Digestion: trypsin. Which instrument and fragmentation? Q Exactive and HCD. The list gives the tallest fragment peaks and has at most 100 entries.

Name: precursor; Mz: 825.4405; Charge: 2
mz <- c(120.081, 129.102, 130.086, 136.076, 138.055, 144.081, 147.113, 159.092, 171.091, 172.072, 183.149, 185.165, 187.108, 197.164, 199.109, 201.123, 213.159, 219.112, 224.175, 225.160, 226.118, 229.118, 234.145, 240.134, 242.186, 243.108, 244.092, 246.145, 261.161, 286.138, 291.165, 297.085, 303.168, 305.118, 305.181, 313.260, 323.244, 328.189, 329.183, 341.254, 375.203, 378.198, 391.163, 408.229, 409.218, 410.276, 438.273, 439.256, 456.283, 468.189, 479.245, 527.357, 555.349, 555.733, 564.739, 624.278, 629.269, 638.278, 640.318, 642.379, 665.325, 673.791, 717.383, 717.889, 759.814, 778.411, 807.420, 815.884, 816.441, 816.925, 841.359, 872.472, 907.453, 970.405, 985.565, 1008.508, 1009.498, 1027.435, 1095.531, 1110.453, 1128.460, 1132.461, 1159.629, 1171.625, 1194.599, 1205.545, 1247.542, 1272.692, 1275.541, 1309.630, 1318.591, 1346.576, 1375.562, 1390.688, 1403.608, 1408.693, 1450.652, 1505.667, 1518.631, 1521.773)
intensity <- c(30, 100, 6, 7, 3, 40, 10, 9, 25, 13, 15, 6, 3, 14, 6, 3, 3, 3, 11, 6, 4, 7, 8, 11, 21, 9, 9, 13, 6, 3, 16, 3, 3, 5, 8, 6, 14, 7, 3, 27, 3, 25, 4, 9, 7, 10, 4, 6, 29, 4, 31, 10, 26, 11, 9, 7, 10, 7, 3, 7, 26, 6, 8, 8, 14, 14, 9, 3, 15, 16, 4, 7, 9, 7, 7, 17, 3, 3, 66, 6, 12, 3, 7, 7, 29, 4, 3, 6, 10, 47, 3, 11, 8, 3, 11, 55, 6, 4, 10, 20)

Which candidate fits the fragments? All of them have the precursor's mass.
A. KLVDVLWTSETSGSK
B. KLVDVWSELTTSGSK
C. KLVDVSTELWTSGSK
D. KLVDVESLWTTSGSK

C
Count of matched b and y ions: 16 for A, 16 for B, 23 for C and 16 for D.

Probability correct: 0.99
Marked peaks:
y1-H2O 129.102
y10 1095.531
y13 1408.693
y12 1309.630
y5 479.245
b4 456.283
y11 1194.599
b3 341.254
y6 665.325
b5 555.349
y4 378.198
b2 242.186
y14 1521.773
y9 1008.508
precursor-NH3 2+ 816.925
y3 291.165
precursor-H2O 2+ 816.441
b3-H2O 323.244
y7 778.411
b2-H2O 224.175
y1 147.113
a5 527.357
y8 907.453
W immonium 159.092
y2 234.145
b8 872.472
int LVD 328.189
b6 642.379
b10 1171.625
b9 985.565
int LV-CO 185.165
b4-NH3 439.256
a3 313.260
b11 1272.692
b2-NH3 225.160
y1-NH3 130.086
b4-H2O 438.273
int VS 187.108
y13-H2O 1390.688
int LV 213.159